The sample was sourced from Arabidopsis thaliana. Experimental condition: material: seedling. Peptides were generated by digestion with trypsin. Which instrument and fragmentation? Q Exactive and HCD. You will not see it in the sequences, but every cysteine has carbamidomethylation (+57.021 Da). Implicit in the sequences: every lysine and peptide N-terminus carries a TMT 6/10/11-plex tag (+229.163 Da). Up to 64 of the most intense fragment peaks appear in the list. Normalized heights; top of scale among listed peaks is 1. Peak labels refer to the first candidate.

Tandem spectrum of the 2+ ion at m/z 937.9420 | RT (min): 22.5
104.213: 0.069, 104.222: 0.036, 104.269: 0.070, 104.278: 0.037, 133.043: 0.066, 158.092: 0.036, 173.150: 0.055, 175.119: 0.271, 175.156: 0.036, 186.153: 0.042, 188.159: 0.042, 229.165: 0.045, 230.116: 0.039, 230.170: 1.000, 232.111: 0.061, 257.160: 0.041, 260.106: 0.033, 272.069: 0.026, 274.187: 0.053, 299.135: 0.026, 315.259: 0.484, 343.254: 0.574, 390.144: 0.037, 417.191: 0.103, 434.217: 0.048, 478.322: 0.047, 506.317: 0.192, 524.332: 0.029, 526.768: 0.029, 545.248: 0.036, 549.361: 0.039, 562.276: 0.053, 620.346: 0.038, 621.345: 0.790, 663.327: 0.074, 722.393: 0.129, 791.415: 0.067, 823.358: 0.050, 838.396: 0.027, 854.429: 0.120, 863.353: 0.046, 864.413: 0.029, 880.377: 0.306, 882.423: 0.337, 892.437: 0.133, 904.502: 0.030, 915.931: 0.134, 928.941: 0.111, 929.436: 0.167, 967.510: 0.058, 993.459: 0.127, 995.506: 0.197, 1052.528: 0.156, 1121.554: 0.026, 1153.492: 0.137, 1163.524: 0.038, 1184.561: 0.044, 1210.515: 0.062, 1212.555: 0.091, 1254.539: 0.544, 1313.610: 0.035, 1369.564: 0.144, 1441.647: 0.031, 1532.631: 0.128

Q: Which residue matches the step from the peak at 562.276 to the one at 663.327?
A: They sit 101.051 apart, and that matches threonine (T) (residue mass 101.048).

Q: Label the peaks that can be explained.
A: imm(C(cam)) 133.043 | y(1)-NH3 158.092 | y(1) 175.119 | tag ion 230.170 | internal CV-CO 232.111 | y(2)-NH3 257.160 | internal CV 260.106 | y(2) 274.187 | a(1) 315.259 | b(1) 343.254 | internal CTQ 390.144 | y(3)-NH3 417.191 | y(3) 434.217 | a(2) 478.322 | b(2) 506.317 | y(4)-NH3 545.248 | y(4) 562.276 | b(3) 621.345 | y(5) 663.327 | b(4) 722.393 | y(6) 823.358 | a(5) 854.429 | y(7)-NH3 863.353 | b(5)-H2O 864.413 | y(7) 880.377 | b(5) 882.423 | parent-H2O²⁺ 928.941 | parent-NH3²⁺ 929.436 | a(6) 967.510 | y(8) 993.459 | b(6) 995.506 | b(7) 1052.528 | y(9) 1153.492 | a(8) 1184.561 | b(8) 1212.555 | y(10) 1254.539 | b(9) 1313.610 | y(11) 1369.564 | y(12) 1532.631

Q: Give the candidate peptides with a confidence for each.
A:
1. IYDTCIGCTQCVR, 99%

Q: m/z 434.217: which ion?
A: m/z 434.217 is identified as y(3), representing the last 3 residues (CVR), charge 1+.